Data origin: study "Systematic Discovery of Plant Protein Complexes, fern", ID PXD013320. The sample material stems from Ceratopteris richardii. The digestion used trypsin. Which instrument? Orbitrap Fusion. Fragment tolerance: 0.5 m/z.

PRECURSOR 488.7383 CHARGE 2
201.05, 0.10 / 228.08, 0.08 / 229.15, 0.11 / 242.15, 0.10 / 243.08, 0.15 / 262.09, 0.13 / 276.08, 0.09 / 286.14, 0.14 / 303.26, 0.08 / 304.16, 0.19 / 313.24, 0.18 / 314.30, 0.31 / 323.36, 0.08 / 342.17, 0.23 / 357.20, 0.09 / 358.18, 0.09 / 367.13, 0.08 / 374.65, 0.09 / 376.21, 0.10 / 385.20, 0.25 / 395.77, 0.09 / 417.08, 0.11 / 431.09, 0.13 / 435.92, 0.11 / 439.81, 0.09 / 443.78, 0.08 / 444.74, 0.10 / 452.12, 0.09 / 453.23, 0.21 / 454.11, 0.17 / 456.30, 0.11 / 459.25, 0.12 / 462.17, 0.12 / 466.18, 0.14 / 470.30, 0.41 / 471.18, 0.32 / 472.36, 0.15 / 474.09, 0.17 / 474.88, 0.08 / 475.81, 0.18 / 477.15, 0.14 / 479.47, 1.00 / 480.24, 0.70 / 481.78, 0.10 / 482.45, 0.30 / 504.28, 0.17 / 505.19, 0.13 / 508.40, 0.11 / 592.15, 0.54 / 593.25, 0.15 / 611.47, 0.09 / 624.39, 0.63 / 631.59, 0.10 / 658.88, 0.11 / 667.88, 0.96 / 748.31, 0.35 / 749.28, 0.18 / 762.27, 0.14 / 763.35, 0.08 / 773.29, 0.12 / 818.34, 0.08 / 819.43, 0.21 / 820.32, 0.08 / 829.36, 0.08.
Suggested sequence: DLGVSENSR, probability 0.99
Mods: none; Theoretical neutral mass: 975.4621 Da; Precursor error: -0.1 ppm; Explained intensity: 26%; Cleavages seen: 5 of 8; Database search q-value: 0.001; Taxon: Ceratopteris richardii; Observed mass: 975.462 Da
Identified fragments: a2 = 201.05 | b2 = 229.15 | y2 = 262.09 | b3 = 286.14 | b4-H2O = 367.13 | y3 = 376.21 | b4 = 385.20 | precursor-H2O^2 = 479.47 | y5 = 592.15 | y5 M+1 = 593.25 | y7 = 748.31 | y7 M+1 = 749.28